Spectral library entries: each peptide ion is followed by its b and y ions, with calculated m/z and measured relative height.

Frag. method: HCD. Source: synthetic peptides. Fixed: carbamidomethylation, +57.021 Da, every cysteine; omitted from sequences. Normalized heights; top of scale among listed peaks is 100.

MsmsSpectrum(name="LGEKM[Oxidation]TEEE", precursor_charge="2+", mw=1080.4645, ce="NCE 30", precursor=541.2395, mzs=[148.060, 171.113, 277.103, 300.155, 403.192, 467.713, 676.333, 805.376, 934.419, 968.388], intensities=[100, 23, 23, 17, 34, 36, 30, 57, 42, 60], label=["y1", "b2", "y2", "b3", "b7^2", "b8^2", "b6", "b7", "b8", "y8"])

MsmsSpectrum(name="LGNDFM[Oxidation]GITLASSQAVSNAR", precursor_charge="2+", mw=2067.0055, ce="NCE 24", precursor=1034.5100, mzs=[175.119, 360.199, 400.183, 447.231, 546.299, 617.337, 694.286, 745.395, 751.308, 832.427, 834.922, 864.392, 919.459, 965.440, 990.496, 1078.524, 1103.580, 1149.561, 1204.628, 1317.712, 1374.734, 1521.769, 1621.789], intensities=[12, 6, 6, 47, 12, 18, 12, 12, 6, 24, 6, 29, 65, 12, 76, 12, 35, 12, 100, 6, 41, 18, 12], label=["y1", "y3", "b4", "y4", "y5", "y6", "b6", "y7", "b7", "y8", "y16^2", "b8", "y9", "b9", "y10", "b10", "y11", "b11", "y12", "y13", "y14", "y15", "b16"])

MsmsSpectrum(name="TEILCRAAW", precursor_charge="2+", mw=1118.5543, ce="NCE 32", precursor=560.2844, mzs=[205.097, 231.098, 276.134, 344.182, 387.202, 388.697, 422.721, 457.266, 503.272, 663.303, 773.397, 776.387, 844.435, 889.471, 915.472, 1018.514], intensities=[30, 93, 7, 18, 2, 2, 2, 1, 9, 62, 7, 100, 7, 99, 20, 5], label=["y1", "b2", "y2", "b3", "b6^2", "y6^2", "b7^2", "b4", "y4", "y5", "b6", "y6", "b7", "y7", "b8", "y8"])

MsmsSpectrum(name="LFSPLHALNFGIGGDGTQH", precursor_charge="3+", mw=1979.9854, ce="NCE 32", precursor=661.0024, mzs=[156.077, 261.160, 279.119, 284.135, 307.630, 348.192, 383.716, 385.183, 392.683, 442.204, 557.231, 570.814, 599.324, 614.253, 671.274, 695.388, 712.339, 766.425, 784.358, 817.408, 841.380, 860.924, 879.509, 988.448, 993.552, 1102.491, 1140.620, 1197.641, 1215.575, 1286.612], intensities=[35, 22, 3, 6, 1, 7, 1, 6, 1, 24, 16, 2, 5, 22, 100, 4, 5, 10, 11, 6, 18, 8, 6, 5, 11, 4, 3, 29, 3, 4], label=["y1", "b2", "y5^2", "y2", "y6^2", "b3", "b7^2", "y3", "y8^2", "y4", "y5", "b10^2", "b11^2", "y6", "y7", "b6", "y14^2", "b7", "y8", "y16^2", "y9", "y17^2", "b8", "y10", "b9", "y11", "b10", "b11", "y12", "y13"])

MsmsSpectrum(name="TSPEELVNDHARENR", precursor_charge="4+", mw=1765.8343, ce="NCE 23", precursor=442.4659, mzs=[175.119, 189.087, 289.162, 370.851, 391.704, 449.218, 506.239, 526.925, 555.774, 555.936, 612.316, 657.309, 676.837, 741.358], intensities=[3, 18, 1, 1, 8, 4, 21, 100, 12, 5, 4, 3, 13, 8], label=["y1", "b2", "y2", "y9^3", "y6^2", "y7^2", "y8^2", "y13^3", "y9^2", "y14^3", "y10^2", "b6", "y11^2", "y12^2"])

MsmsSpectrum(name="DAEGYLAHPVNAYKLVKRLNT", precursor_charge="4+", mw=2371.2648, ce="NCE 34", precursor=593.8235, mzs=[120.066, 187.071, 316.114, 365.732, 373.135, 422.274, 486.322, 503.294, 505.972, 551.658, 567.853, 575.337, 603.372, 613.032, 631.389, 660.393, 667.386, 686.393, 709.928, 729.408, 730.457, 758.454, 826.983, 843.541, 862.502, 919.044, 971.636, 1134.699, 1205.736, 1319.779], intensities=[15, 66, 8, 2, 3, 6, 5, 7, 5, 17, 3, 10, 1, 16, 16, 11, 11, 40, 5, 29, 21, 100, 25, 23, 19, 5, 7, 2, 1, 3], label=["y1", "b2", "b3", "y6^2", "b4", "y7^2", "y8^2", "y4", "y13^3", "y14^3", "y9^2", "y15^3", "y10^2", "y16^3", "y5", "y11^2", "y17^3", "y18^3", "y12^2", "y19^3", "y6", "y13^2", "y14^2", "y7", "y15^2", "y16^2", "y8", "y9", "y10", "y11"])

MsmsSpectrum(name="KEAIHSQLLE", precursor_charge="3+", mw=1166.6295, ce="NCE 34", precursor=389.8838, mzs=[148.060, 258.145, 261.145, 290.166, 329.182, 333.682, 397.711, 442.266, 454.253, 579.325, 666.357, 794.416, 907.500], intensities=[100, 3, 7, 13, 4, 19, 66, 5, 13, 10, 10, 12, 4], label=["y1", "b2", "y2", "b5^2", "b3", "b6^2", "b7^2", "b4", "b8^2", "b5", "b6", "b7", "b8"])

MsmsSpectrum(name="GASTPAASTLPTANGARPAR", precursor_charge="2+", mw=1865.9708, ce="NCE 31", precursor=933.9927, mzs=[175.119, 343.209, 775.924, 826.447, 1010.549, 1550.840], intensities=[40, 60, 100, 20, 60, 20], label=["y1", "y3", "y16^2", "y17^2", "y10", "y16"])

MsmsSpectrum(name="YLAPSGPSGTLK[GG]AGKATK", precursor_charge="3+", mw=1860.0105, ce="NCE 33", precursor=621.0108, mzs=[147.113, 248.160, 277.155, 319.198, 348.192, 409.248, 504.314, 575.351, 636.867, 665.378, 708.894, 757.420, 792.939, 817.489, 930.573, 1031.621, 1088.642, 1175.674, 1272.727, 1329.749, 1416.781], intensities=[12, 6, 57, 6, 9, 2, 10, 17, 18, 32, 38, 100, 65, 7, 6, 3, 7, 5, 4, 5, 6], label=["y1", "y2", "b2", "y3", "b3", "y7^2", "y5", "y6", "y12^2", "y13^2", "y14^2", "y15^2", "y16^2", "y7", "y8", "y9", "y10", "y11", "y12", "y13", "y14"])

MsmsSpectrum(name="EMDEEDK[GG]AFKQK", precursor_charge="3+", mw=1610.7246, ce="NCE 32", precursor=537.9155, mzs=[147.113, 261.090, 275.171, 275.671, 311.190, 376.117, 403.266, 432.259, 489.772, 550.335, 554.293, 618.815, 621.372, 669.288, 676.328, 741.848, 863.510, 978.537, 1107.579], intensities=[15, 3, 15, 2, 3, 2, 16, 16, 19, 19, 34, 29, 20, 2, 100, 8, 7, 6, 4], label=["y1", "b2", "y2", "y4^2", "y5^2", "b3", "y3", "y6^2", "y7^2", "y4", "y8^2", "y9^2", "y5", "b10^2", "y10^2", "y11^2", "y6", "y7", "y8"])

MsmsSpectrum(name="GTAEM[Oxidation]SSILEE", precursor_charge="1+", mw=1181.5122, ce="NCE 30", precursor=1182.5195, mzs=[230.114, 359.156, 506.192, 593.224, 680.256, 793.340, 906.424], intensities=[21, 75, 100, 34, 56, 61, 36], label=["b3", "b4", "b5", "b6", "b7", "b8", "b9"])

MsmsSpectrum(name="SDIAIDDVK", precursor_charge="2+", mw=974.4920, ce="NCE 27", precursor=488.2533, mzs=[147.113, 203.066, 246.181, 316.150, 361.208, 387.187, 387.224, 476.235, 500.271, 589.319, 660.356, 773.440, 888.467], intensities=[5, 23, 16, 18, 4, 6, 6, 15, 1, 43, 100, 32, 4], label=["y1", "b2", "y2", "b3", "y3", "b4", "y7^2", "y4", "b5", "y5", "y6", "y7", "y8"])

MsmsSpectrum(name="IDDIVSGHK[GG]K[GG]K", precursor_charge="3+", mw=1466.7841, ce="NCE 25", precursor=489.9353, mzs=[229.118, 344.145, 413.238, 456.754, 506.288, 562.830, 620.344, 631.389, 677.857, 825.469, 912.501, 1011.569], intensities=[14, 9, 2, 9, 25, 11, 66, 1, 100, 2, 5, 1], label=["b2", "b3", "y5^2", "y6^2", "y7^2", "y8^2", "y9^2", "y3", "y10^2", "y5", "y6", "y7"])

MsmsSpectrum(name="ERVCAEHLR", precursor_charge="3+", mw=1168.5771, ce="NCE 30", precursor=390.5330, mzs=[175.119, 213.135, 273.129, 277.656, 286.151, 288.203, 385.219, 393.190, 425.262, 498.240, 520.775, 545.250, 554.305, 616.287, 625.342, 745.330, 785.372], intensities=[100, 53, 11, 3, 19, 77, 16, 18, 92, 6, 4, 37, 42, 31, 20, 36, 4], label=["y1", "y3^2", "b4^2", "y4^2", "b2", "y2", "b3", "y6^2", "y3", "b8^2", "y8^2", "b4", "y4", "b5", "y5", "b6", "y6"])